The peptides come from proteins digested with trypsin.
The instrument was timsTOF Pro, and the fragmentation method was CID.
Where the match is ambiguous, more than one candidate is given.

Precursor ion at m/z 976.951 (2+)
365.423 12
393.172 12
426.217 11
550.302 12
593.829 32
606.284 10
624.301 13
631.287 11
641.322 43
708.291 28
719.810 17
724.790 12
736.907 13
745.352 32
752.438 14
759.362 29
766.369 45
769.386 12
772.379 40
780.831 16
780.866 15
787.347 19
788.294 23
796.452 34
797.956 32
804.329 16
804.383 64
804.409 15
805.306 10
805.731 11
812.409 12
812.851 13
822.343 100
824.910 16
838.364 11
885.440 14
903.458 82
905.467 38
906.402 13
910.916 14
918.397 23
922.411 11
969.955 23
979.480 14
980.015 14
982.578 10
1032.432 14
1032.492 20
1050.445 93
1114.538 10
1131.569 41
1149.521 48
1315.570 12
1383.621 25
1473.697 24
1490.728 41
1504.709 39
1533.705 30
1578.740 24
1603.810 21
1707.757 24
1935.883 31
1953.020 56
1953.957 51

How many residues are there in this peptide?
The peptide has 18 residues.

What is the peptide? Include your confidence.
  QGPTSVAYVEVNNNSM[Oxidation]LN (99%)

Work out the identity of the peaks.
b7-NH3 (624.301); b7 (641.322); y6 (708.291); b8-NH3 (787.347); y7-H2O (804.329); b8 (804.383); y7-NH3 (805.306); y7 (822.343); b9-H2O (885.440); b9 (903.458); y9-H2O (1032.432); b10 (1032.492); y9 (1050.445); b11-NH3 (1114.538); b11 (1131.569); y10 (1149.521); y12 (1383.621); b14 (1473.697); b16 (1707.757)

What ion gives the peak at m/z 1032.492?
Ion b10 is the peak at m/z 1032.492: the first 10 residues (QGPTSVAYVE), charge 1+.

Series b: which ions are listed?
b7, b8, b9, b10, b11, b14 and b16.

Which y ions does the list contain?
y6, y7, y9, y10 and y12.

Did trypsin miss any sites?
Count: 0.